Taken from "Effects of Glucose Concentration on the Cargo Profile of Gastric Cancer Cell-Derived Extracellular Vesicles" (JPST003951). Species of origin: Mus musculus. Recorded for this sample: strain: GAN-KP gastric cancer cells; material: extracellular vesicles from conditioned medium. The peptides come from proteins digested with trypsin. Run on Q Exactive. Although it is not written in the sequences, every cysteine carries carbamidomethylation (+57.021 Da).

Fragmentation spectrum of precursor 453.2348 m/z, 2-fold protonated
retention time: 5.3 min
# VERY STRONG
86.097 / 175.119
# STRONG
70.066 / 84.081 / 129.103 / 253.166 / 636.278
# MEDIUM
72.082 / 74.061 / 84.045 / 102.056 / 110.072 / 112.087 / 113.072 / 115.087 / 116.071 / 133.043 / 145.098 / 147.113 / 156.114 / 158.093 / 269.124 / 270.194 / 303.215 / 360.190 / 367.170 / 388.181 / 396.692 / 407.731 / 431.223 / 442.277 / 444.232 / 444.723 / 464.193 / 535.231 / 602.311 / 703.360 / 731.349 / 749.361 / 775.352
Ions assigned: y1 +R at 175.119 | y3 +CE at 464.193 | y4 +A at 535.231 | y5 +T at 636.278 | y6(2+) +R at 396.692 | b2 +LR at 270.194 | b4 +TA at 442.277 | b5 +C at 602.311 | b6 +E at 731.349 | y1-NH3 at 158.093 | y6-NH3 at 775.352 | y6-NH3(2+) at 388.181 | b2-NH3 at 253.166 | a6 at 703.360 | precursor-H2O(2+) at 444.232 | precursor-NH3(2+) at 444.723 | immonium T at 74.061 | immonium E-H2O at 84.045 | immonium L/I at 86.097 | immonium E at 102.056 | immonium R-NH3 at 112.087 | immonium C(cam) at 133.043
Best match: LRTACER [secure, 99%]
Molecular formula: C35H64N14O12S
Calculated mass: 904.4549 Da
Matched intensity: 66%
Backbone bonds with an ion: 6 of 6
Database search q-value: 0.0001
Measured neutral mass: 904.455 Da